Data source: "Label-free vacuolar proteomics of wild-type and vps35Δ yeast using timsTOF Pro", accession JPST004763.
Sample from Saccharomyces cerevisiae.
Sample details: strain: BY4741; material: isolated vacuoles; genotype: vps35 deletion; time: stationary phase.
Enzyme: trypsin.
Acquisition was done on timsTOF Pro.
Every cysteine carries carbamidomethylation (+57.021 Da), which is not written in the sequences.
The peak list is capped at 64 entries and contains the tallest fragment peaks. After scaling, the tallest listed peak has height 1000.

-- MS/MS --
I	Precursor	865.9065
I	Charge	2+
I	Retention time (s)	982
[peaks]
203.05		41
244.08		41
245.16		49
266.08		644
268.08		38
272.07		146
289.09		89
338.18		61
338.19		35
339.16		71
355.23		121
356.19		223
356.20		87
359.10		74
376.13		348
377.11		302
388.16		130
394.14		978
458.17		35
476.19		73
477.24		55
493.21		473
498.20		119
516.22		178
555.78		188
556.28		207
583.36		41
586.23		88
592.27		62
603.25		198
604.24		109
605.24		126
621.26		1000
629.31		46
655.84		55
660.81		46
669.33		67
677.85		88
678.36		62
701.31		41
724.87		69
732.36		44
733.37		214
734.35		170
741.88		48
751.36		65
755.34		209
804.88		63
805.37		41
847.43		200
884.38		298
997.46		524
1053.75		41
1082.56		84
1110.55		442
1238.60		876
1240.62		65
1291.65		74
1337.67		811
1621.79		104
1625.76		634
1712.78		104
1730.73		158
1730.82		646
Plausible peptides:
1. KGQYDYELIQVQCS 99%
Formula: C75H115N19O26S
Precursor error: +0.2 ppm
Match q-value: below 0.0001
Protein match: Zinc-dependent endopolyphosphatase (PPN2, P40152)
Location: 313-326
Protein's organism: Saccharomyces cerevisiae
Observed mass: 1729.798 Da
Fragment matches: 266.08 is y(2), 289.09 is int QC, 356.19 is int QVQ, 376.13 is y(3)-H2O, 377.11 is y(3)-NH3, 388.16 is int VQC, 394.14 is y(3), 476.19 is y(4)-NH3, 477.24 is b(4), 493.21 is y(4), 516.22 is int QVQC, 555.78 is b(9) 2+, 556.28 is b(9) 2+ M+1, 592.27 is b(5), 603.25 is y(5)-H2O, 604.24 is y(5)-NH3, 621.26 is y(5), 733.37 is b(12) 2+, 734.35 is y(6), 755.34 is b(6), 804.88 is b(13)-NH3 2+, 847.43 is y(7), 884.38 is b(7), 997.46 is b(8), 1110.55 is b(9), 1238.60 is b(10), 1337.67 is b(11), 1625.76 is b(13)